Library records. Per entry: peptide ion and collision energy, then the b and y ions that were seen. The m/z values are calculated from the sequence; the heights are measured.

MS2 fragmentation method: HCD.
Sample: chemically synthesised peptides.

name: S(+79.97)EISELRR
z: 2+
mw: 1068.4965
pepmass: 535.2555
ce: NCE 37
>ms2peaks
175.119: 100% y1; 287.177: 5% y4 2+; 330.693: 24% y5 2+; 387.235: 76% y6 2+
444.304: 11% y3; 451.756: 78% y7 2+; 573.347: 8% y4; 660.379: 37% y5
773.463: 5% y6
$$$$

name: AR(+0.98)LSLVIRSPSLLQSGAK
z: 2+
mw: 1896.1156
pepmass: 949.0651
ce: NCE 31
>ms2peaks
147.113: 27% y1; 218.150: 28% y2; 229.130: 52% b2; 275.171: 51% y3
342.214: 25% b3; 362.203: 100% y4; 429.246: 5% b4; 490.262: 46% y5
603.346: 40% y6; 641.398: 5% b6; 716.430: 7% y7; 734.946: 6% y14 2+
768.467: 5% b14 2+; 778.462: 35% y15 2+; 835.004: 61% y16 2+; 876.012: 5% b17 2+
900.515: 28% y9; 910.583: 26% b8; 987.547: 33% y10; 997.615: 9% b9
1143.648: 30% y11; 1256.732: 39% y12; 1294.784: 34% b12; 1355.801: 26% y13
1407.868: 52% b13; 1468.885: 9% y14; 1535.927: 34% b14; 1555.917: 19% y15
1622.959: 18% b15; 1669.001: 18% y16; 1679.980: 7% b16
$$$$

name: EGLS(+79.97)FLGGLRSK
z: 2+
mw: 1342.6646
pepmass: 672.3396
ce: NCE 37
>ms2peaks
147.113: 23% y1; 187.071: 10% b2; 234.145: 5% y2; 300.155: 2% b3
390.246: 5% y3; 560.352: 12% y5; 617.373: 100% y6; 730.457: 61% y7
877.525: 11% y8
$$$$

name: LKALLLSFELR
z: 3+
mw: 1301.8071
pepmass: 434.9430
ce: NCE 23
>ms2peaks
175.119: 3% y1; 242.186: 4% b2; 270.199: 4% b5 2+; 282.661: 17% y4 2+
288.203: 14% y2; 326.177: 22% y5 2+; 326.741: 6% b6 2+; 370.257: 6% b7 2+
382.719: 7% y6 2+; 417.246: 46% y3; 426.307: 9% b4; 539.392: 58% b5
564.314: 51% y4; 595.369: 3% y10 2+; 651.346: 100% y5; 652.476: 19% b6
739.508: 9% b7; 764.430: 7% y6
$$$$

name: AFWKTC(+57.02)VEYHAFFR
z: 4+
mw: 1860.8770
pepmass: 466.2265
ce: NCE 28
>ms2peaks
175.119: 4% y1; 219.113: 17% b2; 322.187: 4% y2; 339.180: 16% y5 2+
420.711: 16% y6 2+; 469.256: 15% y3; 485.233: 6% y7 2+; 486.571: 24% y11 3+
534.767: 9% y8 2+; 540.293: 35% y4; 548.598: 100% y12 3+; 597.621: 32% y13 3+
614.782: 18% y9 2+; 665.306: 91% y10 2+; 677.352: 17% y5; 729.353: 40% y11 2+
822.393: 2% y12 2+; 840.415: 10% y6; 969.458: 10% y7; 1068.526: 6% y8
1228.557: 2% y9
$$$$

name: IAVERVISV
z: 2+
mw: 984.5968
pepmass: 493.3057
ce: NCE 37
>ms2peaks
118.086: 19% y1; 185.128: 37% b2; 205.118: 27% y2; 285.174: 3% b5 2+
569.341: 23% b5; 573.372: 14% y5; 668.409: 26% b6; 702.414: 50% y6
781.493: 7% b7; 801.483: 98% y7; 868.525: 5% b8; 872.520: 100% y8
$$$$

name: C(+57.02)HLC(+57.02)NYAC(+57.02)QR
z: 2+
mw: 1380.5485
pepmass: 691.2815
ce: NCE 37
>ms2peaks
175.119: 30% y1; 298.097: 100% b2; 411.181: 21% b3; 534.245: 13% y4
611.266: 10% y9 2+; 697.309: 10% y5; 811.352: 16% y6; 971.382: 55% y7
1084.466: 53% y8
$$$$

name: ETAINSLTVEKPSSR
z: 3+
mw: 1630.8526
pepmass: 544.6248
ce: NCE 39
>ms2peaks
175.119: 17% y1; 223.622: 2% y4 2+; 231.098: 9% b2; 262.151: 7% y2
287.669: 4% y5 2+; 302.135: 5% b3; 349.183: 5% y3; 352.190: 3% y6 2+
401.725: 9% y7 2+; 446.236: 100% y4; 452.248: 27% y8 2+; 508.790: 11% y9 2+
552.306: 16% y10 2+; 574.331: 64% y5; 609.328: 23% y11 2+; 665.870: 4% y12 2+
701.388: 2% y13 2+; 703.373: 71% y6; 802.442: 49% y7; 903.489: 80% y8
1016.573: 15% y9; 1103.605: 11% y10; 1217.648: 7% y11
$$$$

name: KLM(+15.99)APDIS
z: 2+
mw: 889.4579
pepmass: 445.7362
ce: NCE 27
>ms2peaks
106.050: 31% y1; 219.134: 6% y2; 336.673: 2% b6 2+; 389.222: 6% b3
431.214: 2% y4; 460.259: 10% b4; 557.312: 1% b5; 672.339: 100% b6
785.423: 36% b7
$$$$